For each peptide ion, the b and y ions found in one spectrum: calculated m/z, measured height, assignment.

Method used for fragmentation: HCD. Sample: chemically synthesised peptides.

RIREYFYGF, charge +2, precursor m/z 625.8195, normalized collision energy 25
166.086|65 "y1"
223.108|77 "y2"
278.172|30 "b4^2+"
386.171|39 "y3"
426.294|41 "b3"
433.238|24 "b6^2+"
514.769|68 "b7^2+"
543.280|100 "b8^2+"
696.303|21 "y5"
1094.531|31 "y8"

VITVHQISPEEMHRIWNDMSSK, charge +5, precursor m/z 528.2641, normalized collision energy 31
147.113|36 "y1"
213.160|23 "b2"
234.145|8 "y2"
321.177|13 "y3"
452.217|17 "y4"
468.889|11 "y11^3+"
568.779|14 "y9^2+"
587.268|100 "y14^3+"
616.279|18 "y15^3+"
617.327|7 "b11^2+"
637.309|48 "y10^2+"
696.659|8 "y17^3+"
702.829|27 "y11^2+"
742.346|33 "y18^3+"
767.350|35 "y12^2+"
775.369|9 "y19^3+"
809.051|11 "y20^3+"
831.872|17 "y13^2+"
880.398|74 "y14^2+"
923.914|18 "y15^2+"
980.451|20 "y8"
980.456|20 "y16^2+"

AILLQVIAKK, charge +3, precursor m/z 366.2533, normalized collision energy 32
147.113|61 "y1"
185.128|59 "b2"
230.168|3 "y4^2+"
275.208|51 "y2"
298.213|22 "b3"
343.732|7 "y6^2+"
346.245|74 "y3"
400.274|100 "y7^2+"
411.297|7 "b4"
456.816|5 "y8^2+"
459.329|69 "y4"
513.358|5 "y9^2+"
558.397|67 "y5"
686.456|64 "y6"
799.540|26 "y7"

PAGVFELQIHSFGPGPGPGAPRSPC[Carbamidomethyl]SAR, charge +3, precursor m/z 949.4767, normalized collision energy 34
169.097|37 "b2"
175.119|32 "y1"
226.119|100 "b3"
246.156|4 "y2"
325.187|58 "b4"
465.732|7 "y8^2+"
472.255|16 "b5"
590.271|13 "y5"
601.298|26 "b6"
655.325|12 "y13^2+"
677.304|9 "y6"
692.356|5 "b13^2+"
714.382|13 "b7"
732.362|25 "y15^2+"
760.873|34 "y16^2+"
834.407|24 "y17^2+"
842.441|15 "b8"
877.923|46 "y18^2+"
946.453|87 "y19^2+"
955.525|8 "b9"
1002.995|25 "y20^2+"
1058.516|12 "y10"
1067.024|25 "y21^2+"
1123.566|21 "y22^2+"
1188.087|11 "y23^2+"
1261.621|21 "y24^2+"
1339.667|5 "y26^2+"

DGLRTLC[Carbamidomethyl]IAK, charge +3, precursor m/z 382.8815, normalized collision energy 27
147.113|86 "y1"
173.056|11 "b2"
218.150|90 "y2"
302.678|3 "y5^2+"
331.234|50 "y3"
431.252|75 "y7^2+"
442.241|13 "b4"
487.794|96 "y8^2+"
491.265|100 "y4"
516.305|91 "y9^2+"
543.289|23 "b5"
604.349|12 "y5"
656.373|21 "b6"
705.396|4 "y6"

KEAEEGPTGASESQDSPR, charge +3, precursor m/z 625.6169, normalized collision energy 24
175.119|2 "y1"
258.145|2 "b2"
272.172|23 "y2"
301.648|5 "y5^2+"
329.182|5 "b3"
345.164|20 "y6^2+"
359.204|32 "y3"
409.686|6 "y7^2+"
421.698|12 "b8^2+"
450.209|14 "b9^2+"
453.202|28 "y8^2+"
458.225|9 "b4"
474.231|50 "y4"
485.727|35 "b10^2+"
488.720|6 "y9^2+"
517.231|10 "y10^2+"
529.243|25 "b11^2+"
587.267|18 "b5"
593.765|16 "b12^2+"
602.289|47 "y5"
616.281|11 "y12^2+"
637.281|16 "b13^2+"
644.289|20 "b6"
644.792|11 "y13^2+"
689.321|100 "y6"
701.310|10 "b14^2+"
709.313|2 "y14^2+"
758.824|10 "b15^2+"
802.340|7 "b16^2+"
818.364|41 "y7"
842.389|26 "b8"
899.411|34 "b9"
905.396|60 "y8"
970.448|43 "b10"
976.433|8 "y9"
1033.454|14 "y10"
1057.480|12 "b11"
1134.502|3 "y11"
1186.522|9 "b12"
1273.554|2 "b13"

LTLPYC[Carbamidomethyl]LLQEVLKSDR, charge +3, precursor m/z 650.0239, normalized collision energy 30
175.119|8 "y1"
215.139|19 "b2"
377.178|4 "y3"
487.767|2 "y8^2+"
505.273|5 "y4"
600.851|6 "y10^2+"
618.357|6 "y5"
680.866|16 "y11^2+"
717.425|3 "y6"
762.398|21 "y12^2+"
810.924|100 "y13^2+"
846.468|9 "y7"
867.466|22 "y14^2+"
917.990|6 "y15^2+"
974.527|6 "y8"
974.538|6 "b8"
1087.611|8 "y9"

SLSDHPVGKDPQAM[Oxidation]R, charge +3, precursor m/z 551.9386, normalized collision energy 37
175.119|13 "y1"
201.123|42 "b2"
288.155|2 "b3"
309.655|44 "y5^2+"
322.154|3 "y2"
393.191|22 "y3"
459.727|3 "y8^2+"
509.261|8 "y9^2+"
518.757|8 "b10^2+"
521.250|22 "y4"
540.241|27 "b5"
557.787|23 "y10^2+"
618.303|100 "y5"
626.317|10 "y11^2+"
727.346|19 "y13^2+"
733.330|15 "y6"
736.362|4 "b7"
793.384|8 "b8"
861.425|4 "y7"
918.446|16 "y8"
921.479|4 "b9"
1017.515|7 "y9"
1036.506|6 "b10"
1114.567|17 "y10"

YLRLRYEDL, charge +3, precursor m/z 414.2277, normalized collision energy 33
132.102|35 "y1"
351.724|19 "b5^2+"
433.256|5 "b3"
482.764|6 "y7^2+"
497.777|35 "b7^2+"
539.306|7 "y8^2+"
555.291|100 "b8^2+"

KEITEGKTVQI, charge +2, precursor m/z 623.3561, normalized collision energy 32
132.102|14 "y1"
258.145|30 "b2"
260.160|45 "y2"
371.229|49 "b3"
444.245|100 "b8^2+"
472.277|20 "b4"
493.779|11 "b9^2+"
557.809|25 "b10^2+"
588.372|10 "y5"
601.319|38 "b5"
645.393|55 "y6"
658.341|27 "b6"
774.436|30 "y7"
786.436|37 "b7"
875.483|71 "y8"
887.483|25 "b8"
986.552|65 "b9"
988.567|54 "y9"
1117.610|32 "y10"

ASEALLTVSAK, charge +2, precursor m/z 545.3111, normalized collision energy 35
147.113|45 "y1"
159.076|54 "b2"
218.150|18 "y2"
288.119|66 "b3"
305.182|63 "y3"
359.156|32 "b4"
404.250|31 "y4"
472.240|7 "b5"
505.298|82 "y5"
618.382|100 "y6"
731.466|65 "y7"
802.503|58 "y8"
931.546|24 "y9"
1018.578|5 "y10"

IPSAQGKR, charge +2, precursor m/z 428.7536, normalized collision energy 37
175.119|100 "y1"
211.144|26 "b2"
280.169|3 "y5^2+"
298.176|9 "b3"
372.212|13 "y7^2+"
682.388|11 "b7"

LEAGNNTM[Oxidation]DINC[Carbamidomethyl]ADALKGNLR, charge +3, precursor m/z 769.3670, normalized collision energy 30
175.119|48 "y1"
243.134|100 "b2"
314.171|14 "b3"
386.245|15 "y7^2+"
459.267|85 "y4"
587.362|30 "y5"
599.278|14 "b6"
616.314|43 "y11^2+"
672.856|21 "y12^2+"
700.446|15 "y6"
730.370|45 "y13^2+"
771.484|31 "y7"
803.887|28 "y14^2+"
854.411|33 "y15^2+"
886.510|23 "y8"
911.433|35 "y16^2+"
957.548|16 "y9"
996.965|22 "y18^2+"
1032.484|21 "y19^2+"
1117.578|18 "y10"
1231.621|26 "y11"

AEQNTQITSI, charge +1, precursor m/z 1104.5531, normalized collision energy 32
201.087|27 "b2"
219.134|9 "y2"
320.182|9 "y3"
329.146|63 "b3"
433.266|3 "y4"
443.188|41 "b4"
544.236|100 "b5"
672.295|49 "b6"
785.379|31 "b7"
886.427|9 "b8"
973.458|2 "b9"